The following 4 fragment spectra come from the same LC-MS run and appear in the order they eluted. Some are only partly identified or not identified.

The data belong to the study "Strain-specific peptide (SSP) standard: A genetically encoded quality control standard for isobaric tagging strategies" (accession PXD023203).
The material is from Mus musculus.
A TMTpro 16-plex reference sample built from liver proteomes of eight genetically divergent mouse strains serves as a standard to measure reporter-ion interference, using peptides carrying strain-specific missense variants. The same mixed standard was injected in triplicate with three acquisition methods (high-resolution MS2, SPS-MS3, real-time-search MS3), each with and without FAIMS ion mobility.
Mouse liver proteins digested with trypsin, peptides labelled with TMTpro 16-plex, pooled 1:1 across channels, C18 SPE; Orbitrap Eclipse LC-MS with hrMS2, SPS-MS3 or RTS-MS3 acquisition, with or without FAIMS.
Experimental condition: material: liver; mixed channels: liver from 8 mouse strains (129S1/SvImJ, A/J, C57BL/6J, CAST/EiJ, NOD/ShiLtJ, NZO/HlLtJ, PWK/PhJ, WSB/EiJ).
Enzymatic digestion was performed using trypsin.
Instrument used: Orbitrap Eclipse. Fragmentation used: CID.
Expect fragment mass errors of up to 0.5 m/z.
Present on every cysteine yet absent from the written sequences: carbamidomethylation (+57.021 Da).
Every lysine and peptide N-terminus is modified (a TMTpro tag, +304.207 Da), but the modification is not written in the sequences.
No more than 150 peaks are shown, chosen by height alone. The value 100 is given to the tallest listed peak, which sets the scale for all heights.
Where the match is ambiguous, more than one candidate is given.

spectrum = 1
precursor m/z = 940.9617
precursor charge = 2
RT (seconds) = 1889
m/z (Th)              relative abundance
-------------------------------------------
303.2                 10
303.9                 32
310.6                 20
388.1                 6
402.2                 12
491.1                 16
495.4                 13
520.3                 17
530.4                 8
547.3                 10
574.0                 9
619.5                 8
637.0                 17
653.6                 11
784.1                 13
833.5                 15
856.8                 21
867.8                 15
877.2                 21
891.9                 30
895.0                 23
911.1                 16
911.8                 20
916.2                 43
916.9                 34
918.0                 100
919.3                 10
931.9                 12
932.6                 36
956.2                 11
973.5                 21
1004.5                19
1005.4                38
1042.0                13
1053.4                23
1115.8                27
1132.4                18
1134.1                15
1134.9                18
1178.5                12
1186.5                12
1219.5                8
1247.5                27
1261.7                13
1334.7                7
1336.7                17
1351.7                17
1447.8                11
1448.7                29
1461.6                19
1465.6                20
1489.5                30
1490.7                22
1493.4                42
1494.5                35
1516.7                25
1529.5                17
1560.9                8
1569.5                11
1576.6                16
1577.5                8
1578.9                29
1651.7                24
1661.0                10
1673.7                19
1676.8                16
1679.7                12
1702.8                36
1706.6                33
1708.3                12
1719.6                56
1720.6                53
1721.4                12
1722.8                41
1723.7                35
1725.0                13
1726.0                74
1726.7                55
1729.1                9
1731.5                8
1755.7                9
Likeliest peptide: SVT(+27.99)EQGAELSNEER
P(correct): 0.60
Alternatives: S(+27.99)VTEQGAELSNEER (0.30)
Peak identities (first sequence): b6-H2O+ at 916.2; b7+ at 1005.4; b13+ at 1706.6; y2+ at 303.9; y13+ at 1489.5; b11+ at 1448.7; b9+ at 1247.5; b5+ at 877.2; y9+ at 1004.5; y10+ at 1132.4; b2+ at 491.1; y11+ at 1261.7; precursor-H2O++ at 931.9; y4+ at 547.3; a9+ at 1219.5; b10+ at 1334.7

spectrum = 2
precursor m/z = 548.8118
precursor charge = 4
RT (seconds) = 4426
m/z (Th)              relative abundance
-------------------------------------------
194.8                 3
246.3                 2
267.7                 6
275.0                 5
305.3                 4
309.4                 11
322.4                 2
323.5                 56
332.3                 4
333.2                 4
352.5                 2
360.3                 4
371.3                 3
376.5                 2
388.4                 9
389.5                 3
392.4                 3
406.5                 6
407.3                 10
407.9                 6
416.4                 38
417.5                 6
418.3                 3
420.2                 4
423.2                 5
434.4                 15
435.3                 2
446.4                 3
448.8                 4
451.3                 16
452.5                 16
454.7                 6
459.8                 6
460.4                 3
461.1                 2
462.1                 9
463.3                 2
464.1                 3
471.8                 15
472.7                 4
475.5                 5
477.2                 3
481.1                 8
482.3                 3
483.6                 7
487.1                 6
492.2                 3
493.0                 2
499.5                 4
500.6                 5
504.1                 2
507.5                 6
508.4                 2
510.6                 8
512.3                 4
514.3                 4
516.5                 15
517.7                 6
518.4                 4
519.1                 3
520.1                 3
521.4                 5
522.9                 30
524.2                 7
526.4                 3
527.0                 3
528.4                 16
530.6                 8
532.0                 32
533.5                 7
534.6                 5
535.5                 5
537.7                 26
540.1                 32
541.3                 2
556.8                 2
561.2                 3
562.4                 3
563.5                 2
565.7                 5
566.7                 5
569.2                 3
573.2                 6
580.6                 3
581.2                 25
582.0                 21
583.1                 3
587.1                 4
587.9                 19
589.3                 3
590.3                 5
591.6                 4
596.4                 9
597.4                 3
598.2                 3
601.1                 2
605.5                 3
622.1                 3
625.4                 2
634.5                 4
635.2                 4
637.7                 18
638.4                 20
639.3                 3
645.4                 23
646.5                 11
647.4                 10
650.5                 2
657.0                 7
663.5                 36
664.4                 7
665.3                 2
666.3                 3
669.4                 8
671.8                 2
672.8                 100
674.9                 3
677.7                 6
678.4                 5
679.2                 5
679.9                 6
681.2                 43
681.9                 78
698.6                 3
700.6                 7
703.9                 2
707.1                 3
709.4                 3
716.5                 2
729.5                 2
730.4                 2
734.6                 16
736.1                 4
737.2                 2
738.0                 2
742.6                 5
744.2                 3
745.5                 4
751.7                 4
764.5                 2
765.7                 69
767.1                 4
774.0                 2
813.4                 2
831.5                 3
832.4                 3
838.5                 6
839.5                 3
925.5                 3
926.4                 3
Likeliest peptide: AYGIESHVLSPAET(-18.01)K
P(correct): 0.85
Formula: C87[13C]14H160N20[15N]4O29
Monoisotopic mass: 2191.2134 Da
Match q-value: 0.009
Protein match: Sarcosine dehydrogenase, mitochondrial (Sardh, Q99LB7)
Position in protein: 175-189
Organism: Mus musculus
Peak identities: b12++ at 765.7; b10++ at 681.2; y5++ at 416.4; y3+ at 663.5; b7++ at 532.0; b7-H2O++ at 522.9; b8++ at 581.2; y3-H2O+ at 645.4; y1+ at 451.3; y4+ at 734.6; y1-NH3+ at 434.4; y7++ or y2-H2O+ at 516.5; y3-H2O+ 13C at 646.5; b3+ at 596.4; y3+ 13C at 664.4; b5+ at 838.5; b4+ at 709.4; b5+ 13C at 839.5; y5+ at 831.5; b3+ 13C at 597.4; y1-NH3+ 13C at 435.3

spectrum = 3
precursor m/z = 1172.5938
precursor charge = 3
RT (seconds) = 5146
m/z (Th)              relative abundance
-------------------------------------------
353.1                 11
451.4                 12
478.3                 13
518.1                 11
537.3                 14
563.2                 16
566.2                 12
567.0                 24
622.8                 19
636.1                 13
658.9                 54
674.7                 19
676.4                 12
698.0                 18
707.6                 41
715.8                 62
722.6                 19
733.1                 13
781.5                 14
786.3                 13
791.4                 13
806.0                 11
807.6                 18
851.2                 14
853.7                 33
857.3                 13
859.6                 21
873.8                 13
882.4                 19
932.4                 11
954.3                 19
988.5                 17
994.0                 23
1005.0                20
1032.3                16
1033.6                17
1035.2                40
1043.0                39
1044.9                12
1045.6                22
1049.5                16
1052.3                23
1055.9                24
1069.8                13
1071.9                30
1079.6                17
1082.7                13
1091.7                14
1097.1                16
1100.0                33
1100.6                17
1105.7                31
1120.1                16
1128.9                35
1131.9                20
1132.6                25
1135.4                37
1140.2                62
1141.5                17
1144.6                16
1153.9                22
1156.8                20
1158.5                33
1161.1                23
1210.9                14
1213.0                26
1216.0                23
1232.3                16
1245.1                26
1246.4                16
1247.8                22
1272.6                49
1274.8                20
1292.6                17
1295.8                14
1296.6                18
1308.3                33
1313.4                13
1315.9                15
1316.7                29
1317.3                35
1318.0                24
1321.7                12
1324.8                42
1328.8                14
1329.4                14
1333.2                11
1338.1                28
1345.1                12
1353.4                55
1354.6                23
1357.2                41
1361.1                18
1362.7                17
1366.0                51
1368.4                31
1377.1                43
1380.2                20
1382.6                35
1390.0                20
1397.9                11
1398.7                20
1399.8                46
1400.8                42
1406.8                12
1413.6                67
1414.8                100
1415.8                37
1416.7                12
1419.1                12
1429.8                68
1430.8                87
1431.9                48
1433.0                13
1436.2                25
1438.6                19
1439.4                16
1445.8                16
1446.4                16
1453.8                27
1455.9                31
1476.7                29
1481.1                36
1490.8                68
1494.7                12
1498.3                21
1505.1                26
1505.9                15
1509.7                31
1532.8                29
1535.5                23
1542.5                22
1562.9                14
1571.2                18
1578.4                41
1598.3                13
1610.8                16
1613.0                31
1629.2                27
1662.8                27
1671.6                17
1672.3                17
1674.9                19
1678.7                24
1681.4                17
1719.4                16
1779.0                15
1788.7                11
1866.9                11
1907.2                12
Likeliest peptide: unassigned

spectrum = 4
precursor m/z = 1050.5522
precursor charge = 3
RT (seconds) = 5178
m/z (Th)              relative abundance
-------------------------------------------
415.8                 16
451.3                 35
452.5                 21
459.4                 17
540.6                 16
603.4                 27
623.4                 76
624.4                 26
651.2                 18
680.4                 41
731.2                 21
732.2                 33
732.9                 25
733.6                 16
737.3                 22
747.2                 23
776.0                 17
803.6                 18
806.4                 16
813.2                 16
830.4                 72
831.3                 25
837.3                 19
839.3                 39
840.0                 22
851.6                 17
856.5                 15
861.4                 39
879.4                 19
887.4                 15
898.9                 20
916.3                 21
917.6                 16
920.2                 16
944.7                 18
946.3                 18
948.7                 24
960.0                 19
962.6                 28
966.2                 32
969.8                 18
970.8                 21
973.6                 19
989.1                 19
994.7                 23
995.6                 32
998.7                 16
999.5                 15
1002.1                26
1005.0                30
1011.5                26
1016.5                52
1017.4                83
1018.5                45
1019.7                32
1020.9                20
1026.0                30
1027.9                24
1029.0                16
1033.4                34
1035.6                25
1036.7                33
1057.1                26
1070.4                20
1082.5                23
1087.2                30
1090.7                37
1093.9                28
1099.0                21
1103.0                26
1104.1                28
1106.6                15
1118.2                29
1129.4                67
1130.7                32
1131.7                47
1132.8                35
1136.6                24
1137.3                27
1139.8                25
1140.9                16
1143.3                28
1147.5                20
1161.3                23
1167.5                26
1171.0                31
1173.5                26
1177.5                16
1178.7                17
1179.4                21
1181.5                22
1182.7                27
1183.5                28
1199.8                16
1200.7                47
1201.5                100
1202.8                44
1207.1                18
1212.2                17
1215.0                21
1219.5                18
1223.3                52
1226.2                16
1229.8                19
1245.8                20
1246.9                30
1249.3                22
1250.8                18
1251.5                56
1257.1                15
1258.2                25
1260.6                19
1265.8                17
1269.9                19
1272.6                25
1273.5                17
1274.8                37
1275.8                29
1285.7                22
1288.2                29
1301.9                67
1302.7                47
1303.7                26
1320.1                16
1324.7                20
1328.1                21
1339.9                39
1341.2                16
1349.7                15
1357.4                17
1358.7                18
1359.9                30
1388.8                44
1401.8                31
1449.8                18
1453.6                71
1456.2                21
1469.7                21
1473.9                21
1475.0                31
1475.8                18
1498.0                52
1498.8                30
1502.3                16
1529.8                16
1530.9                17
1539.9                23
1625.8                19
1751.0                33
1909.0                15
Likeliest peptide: NLAQVSTNLLDFEVTALHT(+27.99)VFEEAR
P(correct): 0.80
Peak identities: b5+ at 830.4; y9+ at 1129.4; y11+ at 1301.9; y8+ at 1016.5; y10+ or b19++ at 1200.7; y14++ at 839.3; b3+ at 603.4; b5+ 13C at 831.3; b11+ at 1473.9; b9+ at 1245.8; y7+ at 879.4; y5+ at 651.2; b10+ at 1358.7; y13+ 13C at 1530.9; y13+ at 1529.8; b6+ at 917.6